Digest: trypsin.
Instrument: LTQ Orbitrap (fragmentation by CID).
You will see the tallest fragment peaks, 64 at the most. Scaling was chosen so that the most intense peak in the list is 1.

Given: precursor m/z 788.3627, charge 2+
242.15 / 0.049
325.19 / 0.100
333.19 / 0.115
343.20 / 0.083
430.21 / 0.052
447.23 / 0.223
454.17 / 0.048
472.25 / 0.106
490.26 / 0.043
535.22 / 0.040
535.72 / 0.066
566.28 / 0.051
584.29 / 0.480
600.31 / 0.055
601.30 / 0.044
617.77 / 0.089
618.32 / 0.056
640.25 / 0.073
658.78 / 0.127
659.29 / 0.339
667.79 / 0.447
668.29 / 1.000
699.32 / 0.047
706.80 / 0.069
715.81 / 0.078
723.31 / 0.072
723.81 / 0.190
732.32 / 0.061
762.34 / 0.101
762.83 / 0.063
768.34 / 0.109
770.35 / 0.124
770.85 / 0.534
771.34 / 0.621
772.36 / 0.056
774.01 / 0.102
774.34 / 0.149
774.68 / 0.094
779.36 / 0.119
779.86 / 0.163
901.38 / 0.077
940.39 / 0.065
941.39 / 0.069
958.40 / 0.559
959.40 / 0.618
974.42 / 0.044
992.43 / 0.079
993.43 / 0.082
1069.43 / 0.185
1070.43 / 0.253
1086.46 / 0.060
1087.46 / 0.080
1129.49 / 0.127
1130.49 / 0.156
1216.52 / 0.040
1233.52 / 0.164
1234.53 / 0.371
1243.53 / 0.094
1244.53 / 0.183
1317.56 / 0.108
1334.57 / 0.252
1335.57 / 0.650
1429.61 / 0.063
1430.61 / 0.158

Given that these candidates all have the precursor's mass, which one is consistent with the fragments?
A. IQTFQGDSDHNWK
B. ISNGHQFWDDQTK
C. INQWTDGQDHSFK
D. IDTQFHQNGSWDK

Answer: A
The b and y ion matches total 18 for A, 1 for B, 1 for C and 1 for D.

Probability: 99%
Peaks accounted for:
b2	242.15
b3-H2O	325.19
y2	333.19
b3	343.20
y3-NH3	430.21
y3	447.23
SDHN internal	454.17
b4-H2O	472.25
b4	490.26
y9-NH3++	535.22
y4-H2O	566.28
y4	584.29
b5-H2O	600.31
b5-NH3	601.30
b5	618.32
y11-H2O++	658.78
y11++	667.79
y5	699.32
y6-H2O	768.34
b7-H2O	772.36
precursor-H2O++	779.36
precursor-H2O++ 13C	779.86
y7	901.38
y8-H2O	940.39
y8-H2O 13C	941.39
y8	958.40
y8 13C	959.40
b9-H2O	974.42
b9	992.43
b9 13C	993.43
y9-NH3	1069.43
y9	1086.46
y9 13C	1087.46
b10	1129.49
b10 13C	1130.49
y10	1233.52
b11	1243.53
y11	1334.57
b12	1429.61